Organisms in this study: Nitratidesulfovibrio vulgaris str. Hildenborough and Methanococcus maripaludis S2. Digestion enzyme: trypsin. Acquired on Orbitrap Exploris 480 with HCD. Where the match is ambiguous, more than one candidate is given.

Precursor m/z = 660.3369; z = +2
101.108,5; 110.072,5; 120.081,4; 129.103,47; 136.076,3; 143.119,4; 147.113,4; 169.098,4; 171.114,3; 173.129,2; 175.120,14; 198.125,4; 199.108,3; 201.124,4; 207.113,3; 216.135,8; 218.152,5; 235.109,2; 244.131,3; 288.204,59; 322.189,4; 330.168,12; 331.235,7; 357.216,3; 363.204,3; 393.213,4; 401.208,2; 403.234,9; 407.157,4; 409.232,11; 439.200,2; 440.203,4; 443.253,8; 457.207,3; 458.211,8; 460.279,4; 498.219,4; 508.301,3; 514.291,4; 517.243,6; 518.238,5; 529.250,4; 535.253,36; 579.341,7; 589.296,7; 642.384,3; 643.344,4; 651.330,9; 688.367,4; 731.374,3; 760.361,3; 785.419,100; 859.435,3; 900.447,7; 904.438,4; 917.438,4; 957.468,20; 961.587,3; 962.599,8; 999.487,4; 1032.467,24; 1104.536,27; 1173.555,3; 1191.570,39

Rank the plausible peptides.
KSFGDPVADDLR
Assignment confidence: 99%

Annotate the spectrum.
101.108 = a1, 120.081 = imm(F), 143.119 = int. VA-CO, 171.114 = int. VA, 175.120 = y1, 198.125 = b2-H2O, 199.108 = b2-NH3, 207.113 = int. SF-CO, 216.135 = b2, 235.109 = int. SF, 288.204 = y2, 363.204 = b3, 393.213 = y7 2+, 403.234 = y3, 407.157 = int. SFGD, 498.219 = int. PVADD, 517.243 = b5-H2O, 535.253 = b5, 589.296 = y5, 651.330 = precursor-H2O 2+, 688.367 = y6, 731.374 = b7, 785.419 = y7, 900.447 = y8, 917.438 = b9, 957.468 = y9, 1032.467 = b10, 1104.536 = y10, 1173.555 = y11-H2O, 1191.570 = y11

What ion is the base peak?
m/z: 785.419 | Ion: y7 | Description: the last 7 residues (PVADDLR), charge 1+

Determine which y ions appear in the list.
y1, y2, y3, y5, y6, y7, y8, y9, y10 and y11.

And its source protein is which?
Oxidoreductase, selenocysteine-containing (DVU_2471, Q728Y1, Nitratidesulfovibrio vulgaris), residues 307 to 318.

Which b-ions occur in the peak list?
b2, b3, b5, b7, b9 and b10.